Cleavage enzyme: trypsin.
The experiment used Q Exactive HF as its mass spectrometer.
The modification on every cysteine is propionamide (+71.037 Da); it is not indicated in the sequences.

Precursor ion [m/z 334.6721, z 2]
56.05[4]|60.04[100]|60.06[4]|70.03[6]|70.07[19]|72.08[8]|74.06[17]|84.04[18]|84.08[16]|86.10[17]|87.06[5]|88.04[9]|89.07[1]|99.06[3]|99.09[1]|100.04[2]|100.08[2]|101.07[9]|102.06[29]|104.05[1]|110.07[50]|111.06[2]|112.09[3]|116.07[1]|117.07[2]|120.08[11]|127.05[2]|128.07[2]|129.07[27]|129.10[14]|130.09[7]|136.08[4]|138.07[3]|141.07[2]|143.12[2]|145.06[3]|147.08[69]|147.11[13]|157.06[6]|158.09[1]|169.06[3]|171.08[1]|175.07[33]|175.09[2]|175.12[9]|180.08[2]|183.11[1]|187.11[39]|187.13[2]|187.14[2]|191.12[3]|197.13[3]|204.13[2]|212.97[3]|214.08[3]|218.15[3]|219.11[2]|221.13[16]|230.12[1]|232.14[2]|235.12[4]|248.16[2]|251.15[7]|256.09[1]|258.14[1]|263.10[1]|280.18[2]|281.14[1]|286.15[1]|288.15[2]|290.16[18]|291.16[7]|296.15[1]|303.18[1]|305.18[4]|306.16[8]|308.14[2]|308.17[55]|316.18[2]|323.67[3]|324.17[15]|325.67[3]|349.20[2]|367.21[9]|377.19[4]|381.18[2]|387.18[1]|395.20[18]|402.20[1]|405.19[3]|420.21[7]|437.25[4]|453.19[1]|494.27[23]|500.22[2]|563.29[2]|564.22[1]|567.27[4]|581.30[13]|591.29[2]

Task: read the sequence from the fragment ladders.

For precursor m/z 334.6721 and charge 2+: neutral mass 667.330 Da.

Series: y; read from: C-terminus; start: water plus a proton (19.018):
y2 187.11: +168.09 = a gap consistent with A + P
y3 324.17: +137.06 = H
y4 437.25: +113.08 = L/I
y5 494.27: +57.02 = G
y6 581.30: +87.03 = S
From the last y ion to the whole peptide (MH+): 87.04 = S

Together the steps give SSGLH[168.09 Da], with each open stretch written as its mass. L stands for leucine or isoleucine, which have the same mass.

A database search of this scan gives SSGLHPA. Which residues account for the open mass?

PA weighs 168.090, for the gap of 168.09.
Calculated mass 667.329 Da; observed 667.330 Da.

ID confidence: very high, 98%
Identified fragments: a(1) at 60.04 | imm P at 70.07 | imm L/I at 86.10 | imm H at 110.07 | internal SG-CO at 117.07 | internal SG-H2O at 127.05 | internal SG at 145.06 | a(2) at 147.08 | b(2)-H2O at 157.06 | b(2) at 175.07 | y(2) at 187.11 | b(3)-H2O at 214.08 | internal HP at 235.12 | internal LH at 251.15 | internal SGL at 258.14 | b(6)-H2O^2+ at 281.14 | y(6)^2+ at 291.16 | y(3)-H2O at 306.16 | internal GLH at 308.17 | y(3) at 324.17 | precursor-H2O^2+ at 325.67 | internal SGLH at 395.20 | y(4) at 437.25 | y(5) at 494.27 | y(6)-H2O at 563.29 | y(6) at 581.30